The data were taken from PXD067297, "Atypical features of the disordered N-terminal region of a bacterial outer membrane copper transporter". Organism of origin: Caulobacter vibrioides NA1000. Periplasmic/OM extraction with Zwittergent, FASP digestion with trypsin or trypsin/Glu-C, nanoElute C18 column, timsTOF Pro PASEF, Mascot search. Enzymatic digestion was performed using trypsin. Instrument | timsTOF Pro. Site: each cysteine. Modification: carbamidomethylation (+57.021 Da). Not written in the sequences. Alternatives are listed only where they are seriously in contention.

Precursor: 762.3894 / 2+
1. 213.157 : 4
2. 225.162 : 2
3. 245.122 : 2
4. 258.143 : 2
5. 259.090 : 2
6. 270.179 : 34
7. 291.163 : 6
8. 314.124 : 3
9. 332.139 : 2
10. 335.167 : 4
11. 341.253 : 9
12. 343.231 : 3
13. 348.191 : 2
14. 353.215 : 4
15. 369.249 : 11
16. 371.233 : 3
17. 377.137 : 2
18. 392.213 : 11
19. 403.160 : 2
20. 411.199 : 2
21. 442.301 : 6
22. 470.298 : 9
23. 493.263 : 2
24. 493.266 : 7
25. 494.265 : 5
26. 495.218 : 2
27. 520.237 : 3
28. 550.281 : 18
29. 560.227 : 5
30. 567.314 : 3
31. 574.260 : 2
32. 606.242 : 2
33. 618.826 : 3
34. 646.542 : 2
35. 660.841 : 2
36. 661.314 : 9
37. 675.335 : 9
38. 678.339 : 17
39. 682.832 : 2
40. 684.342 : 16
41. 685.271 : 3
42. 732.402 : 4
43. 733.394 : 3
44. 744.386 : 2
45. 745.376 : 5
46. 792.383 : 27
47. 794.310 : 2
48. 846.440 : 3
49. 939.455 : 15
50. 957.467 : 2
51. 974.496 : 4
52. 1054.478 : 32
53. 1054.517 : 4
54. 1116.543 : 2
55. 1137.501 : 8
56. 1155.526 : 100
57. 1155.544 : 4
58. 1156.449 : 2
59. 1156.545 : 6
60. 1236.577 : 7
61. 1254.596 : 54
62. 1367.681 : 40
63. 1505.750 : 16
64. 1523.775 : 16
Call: GVLVTDFNQGTTSGK
Match confidence: near certain, 99%
Formula: C65H106N18O24
Theoretical neutral mass: 1522.7627 Da
Share of listed intensity explained: 79%
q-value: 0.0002
Taxon: Caulobacter vibrioides
Observed mass: 1522.764 Da
Residues the ladder does not order: G1-V2, S13-K15
Peak assignments:
m/z 291.16: y3
m/z 392.21: y4
m/z 493.26: y5
m/z 550.28: y6
m/z 678.34: y7
m/z 792.38: y8
m/z 939.46: y9
m/z 1054.48: y10
m/z 1155.53: y11
m/z 1254.60: y12
m/z 1367.68: y13
m/z 684.34: y13++
m/z 270.18: b3
m/z 369.25: b4
m/z 470.30: b5
m/z 732.40: b7
m/z 846.44: b8
m/z 974.50: b9
m/z 661.31: y7-NH3
m/z 1137.50: y11-H2O
m/z 1236.58: y12-H2O
m/z 675.34: y13-H2O++
m/z 567.31: b6-H2O
m/z 957.47: b9-NH3
m/z 341.25: a4
m/z 442.30: a5
m/z 1523.78: precursor